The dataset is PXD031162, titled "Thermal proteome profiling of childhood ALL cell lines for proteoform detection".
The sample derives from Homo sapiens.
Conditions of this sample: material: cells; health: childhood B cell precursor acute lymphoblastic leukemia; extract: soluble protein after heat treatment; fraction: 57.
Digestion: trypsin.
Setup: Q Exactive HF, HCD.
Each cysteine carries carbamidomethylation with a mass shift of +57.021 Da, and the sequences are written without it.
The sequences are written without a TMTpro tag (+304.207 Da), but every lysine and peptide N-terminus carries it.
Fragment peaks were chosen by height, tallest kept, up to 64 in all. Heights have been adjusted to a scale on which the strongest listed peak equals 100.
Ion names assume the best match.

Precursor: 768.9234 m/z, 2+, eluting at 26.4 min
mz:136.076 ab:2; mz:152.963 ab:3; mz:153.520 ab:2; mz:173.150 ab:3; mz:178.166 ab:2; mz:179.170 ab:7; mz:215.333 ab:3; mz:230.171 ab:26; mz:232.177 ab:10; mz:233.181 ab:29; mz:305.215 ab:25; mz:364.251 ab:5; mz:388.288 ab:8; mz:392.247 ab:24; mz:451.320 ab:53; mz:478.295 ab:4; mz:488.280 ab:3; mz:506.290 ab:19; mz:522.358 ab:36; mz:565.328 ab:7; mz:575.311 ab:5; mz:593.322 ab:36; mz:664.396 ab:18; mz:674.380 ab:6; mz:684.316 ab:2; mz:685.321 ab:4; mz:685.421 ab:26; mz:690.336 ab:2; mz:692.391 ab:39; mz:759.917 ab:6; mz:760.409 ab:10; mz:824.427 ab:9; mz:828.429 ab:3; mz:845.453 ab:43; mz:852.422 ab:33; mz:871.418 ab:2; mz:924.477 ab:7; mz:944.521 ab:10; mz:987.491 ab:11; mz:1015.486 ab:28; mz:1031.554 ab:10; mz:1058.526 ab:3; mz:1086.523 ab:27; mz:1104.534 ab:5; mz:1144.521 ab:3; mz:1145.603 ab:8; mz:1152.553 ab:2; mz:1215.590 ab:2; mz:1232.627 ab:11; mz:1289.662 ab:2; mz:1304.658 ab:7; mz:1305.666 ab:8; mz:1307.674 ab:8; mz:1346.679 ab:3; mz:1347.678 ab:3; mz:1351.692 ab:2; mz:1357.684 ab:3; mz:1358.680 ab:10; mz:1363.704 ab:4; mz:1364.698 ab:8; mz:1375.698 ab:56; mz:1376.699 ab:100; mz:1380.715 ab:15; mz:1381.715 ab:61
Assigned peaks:
451.320: y1 +K
522.358: y2 +A
685.421: y3 +Y
845.453: y4 +C
944.521: y5 +V
1031.554: y6 +S
1145.603: y7 +N
392.247: b1 +S
506.290: b2 +N
593.322: b3 +S
692.391: b4 +V
852.422: b5 +C
1015.486: b6 +Y
1086.523: b7 +A
828.429: y4-NH3
488.280: b2-H2O
575.311: b3-H2O
674.380: b4-H2O
364.251: a1
478.295: a2
565.328: a3
664.396: a4
824.427: a5
987.491: a6
1058.526: a7
759.917: p-H2O^2+
760.409: p-NH3^2+
136.076: imm Y
305.215: tag ion
Top hit: SNSVCYAK
Conf.: 99%
Calculated mass: 1535.8263 Da; Explained intensity: 55%; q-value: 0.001; Protein: Bifunctional purine biosynthesis protein ATIC (ATIC, P31939); Residues: 430-437; Protein's organism: Homo sapiens; Cleavage: one end was not made by the enzyme